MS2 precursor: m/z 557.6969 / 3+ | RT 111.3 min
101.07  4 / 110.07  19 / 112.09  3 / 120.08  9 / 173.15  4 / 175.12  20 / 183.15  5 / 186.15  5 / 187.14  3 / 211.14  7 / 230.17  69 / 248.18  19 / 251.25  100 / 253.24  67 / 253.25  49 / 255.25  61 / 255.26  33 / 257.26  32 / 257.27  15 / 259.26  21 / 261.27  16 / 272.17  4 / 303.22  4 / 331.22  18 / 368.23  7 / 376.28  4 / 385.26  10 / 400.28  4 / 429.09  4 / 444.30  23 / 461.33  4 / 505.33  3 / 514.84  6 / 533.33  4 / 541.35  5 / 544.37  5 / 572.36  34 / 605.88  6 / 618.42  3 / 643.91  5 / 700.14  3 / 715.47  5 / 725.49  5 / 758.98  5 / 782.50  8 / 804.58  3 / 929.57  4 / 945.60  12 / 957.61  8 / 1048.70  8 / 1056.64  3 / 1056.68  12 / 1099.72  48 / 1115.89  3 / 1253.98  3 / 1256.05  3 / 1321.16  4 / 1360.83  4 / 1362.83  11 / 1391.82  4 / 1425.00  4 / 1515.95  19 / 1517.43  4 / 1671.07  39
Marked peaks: 175.12 y_1 | 385.26 y_3 | 1099.72 y_7 | 331.22 b_1 | 444.30 b_2 | 572.36 b_3 | 782.50 b_5 | 929.57 b_6 | 643.91 b_7++ | 368.23 y_3-NH3 | 725.49 y_4-NH3 | 605.88 y_8-NH3++ | 303.22 a_1 | 544.37 a_3 | 1671.07 parent | 618.42 internal LFK(tmt) | 715.47 internal PLFK(tmt) | 101.07 imm Q | 112.09 imm R-NH3 | 120.08 imm F | 230.17 intact tag
Best match: (tmt)-TLQPLFK(tmt)PIR (prob. 0.99)
Modified residues: a TMT 6/10/11-plex tag on the N-terminus and a TMT 6/10/11-plex tag on K7
Calculated mass: 1670.0649 Da
Explained intensity: 35%
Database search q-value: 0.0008
Order not shown by the fragments: P4-L5, P8-I9

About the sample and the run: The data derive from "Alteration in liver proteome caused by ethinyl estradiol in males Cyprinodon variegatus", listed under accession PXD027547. Species: Cyprinodon variegatus. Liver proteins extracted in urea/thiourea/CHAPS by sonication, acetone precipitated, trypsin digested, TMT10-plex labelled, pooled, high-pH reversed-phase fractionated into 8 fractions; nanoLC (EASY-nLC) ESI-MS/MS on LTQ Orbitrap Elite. Recorded for this sample: run type: fraction series; material: liver; sex: male; TMT mix: 5 ethinyl estradiol 100 ng/L pools and 5 solvent control (DMSO) pools; time: 7 days exposure. The enzyme used for digestion was trypsin. Acquired on LTQ Orbitrap Elite.